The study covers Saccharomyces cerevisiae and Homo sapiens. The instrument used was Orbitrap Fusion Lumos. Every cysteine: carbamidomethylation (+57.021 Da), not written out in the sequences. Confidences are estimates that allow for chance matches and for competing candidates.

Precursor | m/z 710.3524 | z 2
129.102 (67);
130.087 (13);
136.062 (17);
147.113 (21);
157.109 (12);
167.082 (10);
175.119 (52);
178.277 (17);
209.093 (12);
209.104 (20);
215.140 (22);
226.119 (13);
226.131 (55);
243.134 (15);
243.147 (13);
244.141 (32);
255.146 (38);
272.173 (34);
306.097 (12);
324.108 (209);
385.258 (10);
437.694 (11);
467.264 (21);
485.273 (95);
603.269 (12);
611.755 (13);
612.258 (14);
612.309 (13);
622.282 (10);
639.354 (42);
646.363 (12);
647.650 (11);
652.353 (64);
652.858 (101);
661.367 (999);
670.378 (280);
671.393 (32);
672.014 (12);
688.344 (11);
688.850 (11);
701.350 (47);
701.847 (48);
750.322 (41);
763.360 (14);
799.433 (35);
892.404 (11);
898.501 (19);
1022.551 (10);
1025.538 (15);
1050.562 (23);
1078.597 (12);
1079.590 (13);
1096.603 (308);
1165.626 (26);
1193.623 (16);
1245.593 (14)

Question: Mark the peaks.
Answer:
- y1-H2O, 157.11
- y1, 175.12
- internal-TL, 215.14
- b2-H3PO4, 226.13
- y2-NH3, 255.15
- y2, 272.17
- b2-H2O, 306.10
- b2, 324.11
- y3, 385.26
- b5-H2O, 603.27
- precursor-H3PO4++, 661.37
- precursor-H2O++, 701.35
- precursor-NH3++, 701.85
- b6, 750.32
- y7, 799.43
- y8, 898.50
- b10-H3PO4, 1050.56
- y10-H2O, 1078.60
- y10-H2O M+1, 1079.59
- y10, 1096.60
- y11-H3PO4, 1165.63
- b11, 1245.59

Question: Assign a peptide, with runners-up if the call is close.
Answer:
1. RS[+79.9663]PTVEPSTLPR: confident

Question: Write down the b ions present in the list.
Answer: b2, b6 and b11.

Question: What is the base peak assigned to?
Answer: m/z 661.367 is labelled precursor-H3PO4++, which refers to the whole peptide after loss of phosphoric acid.

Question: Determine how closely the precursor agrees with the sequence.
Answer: Calc. m/z 710.3532, error -1.2 ppm.